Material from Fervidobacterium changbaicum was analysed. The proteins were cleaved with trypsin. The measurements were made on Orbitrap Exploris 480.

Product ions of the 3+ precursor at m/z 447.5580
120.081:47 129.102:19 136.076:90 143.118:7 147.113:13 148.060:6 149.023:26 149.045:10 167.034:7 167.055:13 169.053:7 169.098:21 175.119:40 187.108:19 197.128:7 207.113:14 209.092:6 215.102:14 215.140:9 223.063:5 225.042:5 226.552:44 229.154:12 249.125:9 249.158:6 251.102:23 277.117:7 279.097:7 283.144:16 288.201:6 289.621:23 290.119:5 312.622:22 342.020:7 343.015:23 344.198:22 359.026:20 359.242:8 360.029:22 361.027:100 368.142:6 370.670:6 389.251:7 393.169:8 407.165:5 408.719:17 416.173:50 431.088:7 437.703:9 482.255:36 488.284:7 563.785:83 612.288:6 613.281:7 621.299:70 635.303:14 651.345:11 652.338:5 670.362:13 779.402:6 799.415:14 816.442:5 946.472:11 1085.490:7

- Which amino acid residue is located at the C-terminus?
  Arginine [R].

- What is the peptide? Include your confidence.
  VDYFENEIRR
ID confidence: 0.99

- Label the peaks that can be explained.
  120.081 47 imm. F
129.102 19 ?
136.076 90 imm. Y
143.118 7 ?
147.113 13 ?
148.060 6 ?
149.023 26 ?
149.045 10 ?
167.034 7 ?
167.055 13 ?
169.053 7 ?
169.098 21 ?
175.119 40 y1
187.108 19 a2
197.128 7 ?
207.113 14 ?
209.092 6 ?
215.102 14 b2
215.140 9 ?
223.063 5 ?
225.042 5 ?
226.552 44 ?
229.154 12 ?
249.125 9 internal-FE-CO
249.158 6 ?
251.102 23 internal-DY-CO
277.117 7 internal-FE
279.097 7 internal-DY
283.144 16 ?
288.201 6 ?
289.621 23 ?
290.119 5 ?
312.622 22 ?
342.020 7 ?
343.015 23 ?
344.198 22 y5++
359.026 20 ?
359.242 8 ?
360.029 22 ?
361.027 100 ?
368.142 6 ?
370.670 6 ?
389.251 7 ?
393.169 8 ?
407.165 5 ?
408.719 17 y6++
416.173 50 ?
431.088 7 ?
437.703 9 ?
482.255 36 y7++
488.284 7 ?
563.785 83 y8++
612.288 6 y9-H2O++
613.281 7 ?
621.299 70 y9++
635.303 14 ?
651.345 11 ?
652.338 5 ?
670.362 13 y5-NH3
779.402 6 ?
799.415 14 ?
816.442 5 ?
946.472 11 y7-NH3
1085.490 7 ?